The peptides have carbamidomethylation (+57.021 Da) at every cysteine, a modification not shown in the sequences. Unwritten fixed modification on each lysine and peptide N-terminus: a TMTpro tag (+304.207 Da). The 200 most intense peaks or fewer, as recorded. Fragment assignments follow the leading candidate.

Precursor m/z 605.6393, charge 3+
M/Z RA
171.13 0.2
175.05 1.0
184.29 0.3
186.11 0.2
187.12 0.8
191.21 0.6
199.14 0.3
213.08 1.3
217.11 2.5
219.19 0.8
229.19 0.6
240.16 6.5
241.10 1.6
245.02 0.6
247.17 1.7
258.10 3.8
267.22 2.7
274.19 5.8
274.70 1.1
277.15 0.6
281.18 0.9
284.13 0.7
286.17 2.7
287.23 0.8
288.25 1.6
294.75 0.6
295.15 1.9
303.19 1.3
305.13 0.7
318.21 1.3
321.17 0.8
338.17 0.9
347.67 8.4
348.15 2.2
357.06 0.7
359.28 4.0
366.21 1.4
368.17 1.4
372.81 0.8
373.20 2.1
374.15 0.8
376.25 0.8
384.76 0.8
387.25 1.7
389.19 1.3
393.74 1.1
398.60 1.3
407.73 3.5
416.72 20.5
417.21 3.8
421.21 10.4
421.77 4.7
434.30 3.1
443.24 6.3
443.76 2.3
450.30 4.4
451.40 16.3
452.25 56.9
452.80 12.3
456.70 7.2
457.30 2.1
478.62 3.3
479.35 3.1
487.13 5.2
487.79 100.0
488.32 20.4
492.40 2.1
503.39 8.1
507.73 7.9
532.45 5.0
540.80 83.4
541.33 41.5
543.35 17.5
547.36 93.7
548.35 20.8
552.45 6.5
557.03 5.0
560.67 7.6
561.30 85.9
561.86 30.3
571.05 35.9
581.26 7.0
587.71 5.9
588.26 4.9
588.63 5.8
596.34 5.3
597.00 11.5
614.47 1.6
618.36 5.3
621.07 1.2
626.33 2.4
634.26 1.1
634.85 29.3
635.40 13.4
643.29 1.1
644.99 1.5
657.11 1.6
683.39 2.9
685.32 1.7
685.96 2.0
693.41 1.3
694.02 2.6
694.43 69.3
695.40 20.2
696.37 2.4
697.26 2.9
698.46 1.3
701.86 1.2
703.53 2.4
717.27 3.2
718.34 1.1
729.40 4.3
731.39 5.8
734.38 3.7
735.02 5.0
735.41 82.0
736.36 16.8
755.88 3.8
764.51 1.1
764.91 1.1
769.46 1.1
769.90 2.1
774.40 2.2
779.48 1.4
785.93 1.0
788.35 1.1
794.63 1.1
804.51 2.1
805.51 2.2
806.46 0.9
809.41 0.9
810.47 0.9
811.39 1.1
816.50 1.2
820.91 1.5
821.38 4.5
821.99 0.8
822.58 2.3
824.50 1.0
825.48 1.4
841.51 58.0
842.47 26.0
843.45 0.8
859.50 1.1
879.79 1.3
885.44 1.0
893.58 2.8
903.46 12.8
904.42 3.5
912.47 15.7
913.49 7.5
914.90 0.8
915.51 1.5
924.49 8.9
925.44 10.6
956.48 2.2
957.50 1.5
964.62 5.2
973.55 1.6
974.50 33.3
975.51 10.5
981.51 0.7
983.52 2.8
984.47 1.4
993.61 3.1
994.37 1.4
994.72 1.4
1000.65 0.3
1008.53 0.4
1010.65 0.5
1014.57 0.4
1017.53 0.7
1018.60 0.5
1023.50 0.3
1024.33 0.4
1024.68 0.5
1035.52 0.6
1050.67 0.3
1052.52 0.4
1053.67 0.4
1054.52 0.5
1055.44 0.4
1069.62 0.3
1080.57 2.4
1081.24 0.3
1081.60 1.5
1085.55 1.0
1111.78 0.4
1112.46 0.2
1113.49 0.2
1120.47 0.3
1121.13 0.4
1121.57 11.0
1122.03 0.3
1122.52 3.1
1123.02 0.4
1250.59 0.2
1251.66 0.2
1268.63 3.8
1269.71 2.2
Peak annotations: 487.79 = b7++; 547.36 = y4; 561.30 = b8++; 540.80 = y9++; 735.41 = b4; 694.43 = y5; 841.51 = y6; 452.25 = b6++; 974.50 = b7; 634.85 = b9++; 842.47 = y6 M+1; 548.35 = y4 M+1; 416.72 = b5++; 695.40 = y5 M+1; 736.36 = b4 M+1; 912.47 = y7; 903.46 = b6; 1121.57 = b8; 975.51 = b7 M+1; 421.21 = y6++; 347.67 = y5++; 913.49 = y7 M+1; 450.30 = y3; 1268.63 = b9; 904.42 = b6 M+1; 434.30 = b1; 983.52 = y8; 286.17 = y2-NH3; 1080.57 = y9; 956.48 = b7-H2O; 1269.71 = b9 M+1; 492.40 = y8++; 957.50 = b7-H2O M+1; 984.47 = y8 M+1
ID: EDGEPAAFFPFQR, probability 0.99
Modified residues: only the fixed ones | Share of listed intensity explained: 63% | Backbone bonds with an ion: 8 of 12 | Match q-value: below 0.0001 | Source protein: BioF2-like acetyltransferase domain-containing protein (KY5_1596, A0A291Q594) | Location: 61-73 | Protein's organism: Streptomyces formicae | Neutral mass: 1813.896 Da | Order taken from the database: D2-E4, F11-R13

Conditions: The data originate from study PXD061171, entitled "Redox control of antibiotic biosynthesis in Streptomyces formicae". The sample was obtained from Streptomyces formicae. Digestion enzyme: trypsin. Recorded with CID fragmentation (instrument: Orbitrap Eclipse). Low-resolution MS/MS; allow 0.5 m/z on fragment masses.